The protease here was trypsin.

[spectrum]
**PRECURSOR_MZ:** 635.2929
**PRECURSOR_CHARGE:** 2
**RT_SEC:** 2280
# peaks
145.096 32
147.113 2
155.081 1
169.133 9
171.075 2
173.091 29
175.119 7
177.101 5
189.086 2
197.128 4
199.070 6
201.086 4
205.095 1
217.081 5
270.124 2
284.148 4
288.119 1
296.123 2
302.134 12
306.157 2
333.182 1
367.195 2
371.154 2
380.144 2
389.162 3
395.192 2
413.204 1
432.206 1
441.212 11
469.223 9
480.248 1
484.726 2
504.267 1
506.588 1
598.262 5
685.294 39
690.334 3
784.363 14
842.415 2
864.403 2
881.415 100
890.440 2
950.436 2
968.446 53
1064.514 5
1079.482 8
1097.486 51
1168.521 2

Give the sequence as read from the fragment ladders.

Precursor record: m/z 635.2929 | charge 2+ | neutral mass 1268.571 Da.

y-ion ladder, read starting at the C-terminus, from H2O plus a proton (19.018):
y1 175.119: +156.101 = R
y2 306.157: +131.038 = M
y3 469.223: +163.066 = Y
y4 598.262: +129.039 = E
y5 685.294: +87.032 = S
y6 784.363: +99.069 = V
y7 881.415: +97.052 = P
y8 968.446: +87.031 = S
y9 1097.486: +129.040 = E
y10 1168.521: +71.035 = A
MH+ minus the last y ion: 101.06 = T

b series | from N-terminus | start H+ (1.007):
b2 173.091: +172.084 = a gap, perhaps A + T
b3 302.134: +129.043 = E
b4 389.162: +87.028 = S

The match is the peptide TAESPVSEYMR. Its calculated mass is 1268.571 Da.

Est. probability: 99%
What each peak is: 145.096 = a2 | 155.081 = b2-H2O | 169.133 = int PV-CO | 173.091 = b2 | 175.119 = y1 | 189.086 = int ES-CO | 197.128 = int PV | 199.070 = int ES-H2O | 201.086 = int AE | 217.081 = int ES | 288.119 = int AES | 302.134 = b3 | 306.157 = y2 | 371.154 = b4-H2O | 380.144 = int SEY | 389.162 = b4 | 413.204 = int ESPV | 432.206 = y7-H2O^2+ | 441.212 = y7^2+ | 469.223 = y3 | 484.726 = y8^2+ | 598.262 = y4 | 685.294 = y5 | 784.363 = y6 | 881.415 = y7 | 950.436 = y8-H2O | 968.446 = y8 | 1079.482 = y9-H2O | 1097.486 = y9 | 1168.521 = y10